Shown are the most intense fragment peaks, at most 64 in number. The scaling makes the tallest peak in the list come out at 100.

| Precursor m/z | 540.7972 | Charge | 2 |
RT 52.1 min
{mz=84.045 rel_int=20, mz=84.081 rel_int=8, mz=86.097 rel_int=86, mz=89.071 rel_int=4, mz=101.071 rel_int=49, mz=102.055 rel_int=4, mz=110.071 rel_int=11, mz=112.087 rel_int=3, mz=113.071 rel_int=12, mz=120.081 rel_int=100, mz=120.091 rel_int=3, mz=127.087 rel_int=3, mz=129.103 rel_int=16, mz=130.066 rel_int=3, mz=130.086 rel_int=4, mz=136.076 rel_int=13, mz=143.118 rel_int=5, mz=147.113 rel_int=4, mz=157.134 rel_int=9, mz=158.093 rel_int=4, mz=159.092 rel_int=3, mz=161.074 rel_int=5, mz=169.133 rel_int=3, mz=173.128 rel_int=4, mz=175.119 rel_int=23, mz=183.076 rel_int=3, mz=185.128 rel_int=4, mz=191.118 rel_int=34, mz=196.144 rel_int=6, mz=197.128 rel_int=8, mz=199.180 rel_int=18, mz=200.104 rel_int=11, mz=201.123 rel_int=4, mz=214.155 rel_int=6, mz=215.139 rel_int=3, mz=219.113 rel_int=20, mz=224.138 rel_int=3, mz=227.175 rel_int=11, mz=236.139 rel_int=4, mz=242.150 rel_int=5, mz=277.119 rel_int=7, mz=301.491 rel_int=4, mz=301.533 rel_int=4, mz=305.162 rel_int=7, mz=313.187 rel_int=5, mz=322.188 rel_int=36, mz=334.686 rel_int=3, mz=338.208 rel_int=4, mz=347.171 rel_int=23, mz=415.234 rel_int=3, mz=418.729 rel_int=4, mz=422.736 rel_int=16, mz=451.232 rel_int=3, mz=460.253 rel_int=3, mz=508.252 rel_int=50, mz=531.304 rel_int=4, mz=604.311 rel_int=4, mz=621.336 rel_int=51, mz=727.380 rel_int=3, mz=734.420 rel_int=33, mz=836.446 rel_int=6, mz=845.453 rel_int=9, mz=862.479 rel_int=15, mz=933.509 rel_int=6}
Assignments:
* 175.119 = y1 +R
* 322.188 = y2 +F
* 451.232 = y3 +E
* 508.252 = y4 +G
* 621.336 = y5 +L
* 734.420 = y6 +L
* 862.479 = y7 +Q
* 933.509 = y8 +A
* 219.113 = b2 +FA
* 347.171 = b3 +Q
* 460.253 = b4 +L
* 158.093 = y1-17
* 305.162 = y2-17
* 604.311 = y5-17
* 845.453 = y7-17
* 422.736 = y7-18^2
* 191.118 = a2
* 199.180 = int(LL-28)
* 200.104 = int(AQ)
* 214.155 = int(QL-28)
* 227.175 = int(LL)
* 242.150 = int(QL)
* 277.119 = int(EF)
* 313.187 = int(AQL)
* 84.045 = imm E-18
* 86.097 = imm L/I
* 101.071 = imm Q
* 102.055 = imm E
* 112.087 = imm R-17
* 120.081 = imm F
Interpretation: FAQLLGEFR
Certainty: 99%
Alternative assignments: none close
Mods: none
Molecular formula: C51H77N13O13
Monoisotopic mass: 1079.5764 Da
Share of listed intensity explained: 78%
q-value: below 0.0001
Observed mass: 1079.580 Da

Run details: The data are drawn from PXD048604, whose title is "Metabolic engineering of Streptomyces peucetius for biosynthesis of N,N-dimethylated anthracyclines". Species of origin: Streptomyces peucetius subsp. caesius. Peptides were produced with trypsin as the protease. Mass spectrometer: Q Exactive HF. Fragmentation method: HCD.